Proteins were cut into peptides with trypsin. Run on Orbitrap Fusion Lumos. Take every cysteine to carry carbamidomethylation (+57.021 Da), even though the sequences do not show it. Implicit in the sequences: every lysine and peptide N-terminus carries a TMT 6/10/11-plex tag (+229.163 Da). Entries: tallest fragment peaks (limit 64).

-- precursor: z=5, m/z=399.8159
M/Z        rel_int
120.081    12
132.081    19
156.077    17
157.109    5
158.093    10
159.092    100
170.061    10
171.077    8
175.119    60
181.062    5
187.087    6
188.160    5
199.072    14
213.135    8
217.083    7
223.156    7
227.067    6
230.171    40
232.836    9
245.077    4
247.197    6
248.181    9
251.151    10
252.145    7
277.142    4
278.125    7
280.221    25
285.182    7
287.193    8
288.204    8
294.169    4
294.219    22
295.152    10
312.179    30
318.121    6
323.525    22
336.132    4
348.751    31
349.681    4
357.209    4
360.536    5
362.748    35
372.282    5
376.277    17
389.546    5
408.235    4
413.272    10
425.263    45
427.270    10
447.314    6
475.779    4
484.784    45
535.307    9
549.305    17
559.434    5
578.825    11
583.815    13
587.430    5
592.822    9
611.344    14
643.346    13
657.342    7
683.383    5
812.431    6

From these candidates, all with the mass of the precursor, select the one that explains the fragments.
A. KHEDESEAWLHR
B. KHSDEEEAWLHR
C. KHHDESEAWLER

Candidate A, KHEDESEAWLHR. b and y ions matched in the spectrum: 15 for A, 10 for B and 4 for C.

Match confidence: near certain, 99%
Identified fragments: y1-H2O (157.11), y1-NH3 (158.09), immonium W (159.09), y1 (175.12), internal ES-H2O (199.07), y3^2 (213.14), internal ES (217.08), internal LH-CO (223.16), internal ED-H2O (227.07), whole tag (230.17), internal ED (245.08), internal LH (251.15), b3^3 (285.18), y2-H2O (294.17), b1^2 (294.22), y2-NH3 (295.15), y2 (312.18), b4^3 (323.53), b2^2 (362.75), y3-NH3 (408.24), y3 (425.26), b3^2 (427.27), b4-H2O^2 (475.78), b4^2 (484.78), b5^2 (549.31), a1 (559.43), b6-H2O^2 (583.82), b1 (587.43), b6^2 (592.82), y4 (611.34), b7^2 (657.34)